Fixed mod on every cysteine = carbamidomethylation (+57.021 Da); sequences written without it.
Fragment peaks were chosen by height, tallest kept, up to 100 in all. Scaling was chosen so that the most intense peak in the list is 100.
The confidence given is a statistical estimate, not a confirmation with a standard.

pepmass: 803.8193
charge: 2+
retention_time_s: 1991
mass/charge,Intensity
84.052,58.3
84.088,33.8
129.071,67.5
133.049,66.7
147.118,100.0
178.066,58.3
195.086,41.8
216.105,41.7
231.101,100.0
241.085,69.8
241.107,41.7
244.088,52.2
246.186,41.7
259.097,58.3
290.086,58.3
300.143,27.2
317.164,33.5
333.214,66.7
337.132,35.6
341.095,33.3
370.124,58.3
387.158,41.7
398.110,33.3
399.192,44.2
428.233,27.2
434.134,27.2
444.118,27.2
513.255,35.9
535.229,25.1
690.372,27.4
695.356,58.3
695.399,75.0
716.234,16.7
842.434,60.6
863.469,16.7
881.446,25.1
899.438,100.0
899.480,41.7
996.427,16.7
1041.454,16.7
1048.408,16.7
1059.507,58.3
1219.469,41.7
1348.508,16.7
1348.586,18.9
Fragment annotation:
* 147.118 = y1
* 246.186 = y2
* 333.214 = y3
* 695.356 = y7
* 842.434 = y8
* 899.480 = y9
* 1059.507 = y10
* 1348.586 = y12
* 259.097 = b2
* 881.446 = y9-H2O
* 241.085 = b2-H2O
* 370.124 = b3-H2O
* 231.101 = a2
* 216.105 = internal GGT
Match: EEECCGFGGTFSVK
Confidence in the match: near certain, 99%
Error: -12.4 ppm | Intensity explained: 40% | Bonds covered: 8 of 13 | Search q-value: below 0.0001 | Residues the ladder does not order: E3-C4, G8-F11

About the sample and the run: The sample: organism: Helicobacter pylori. The protease used was trypsin.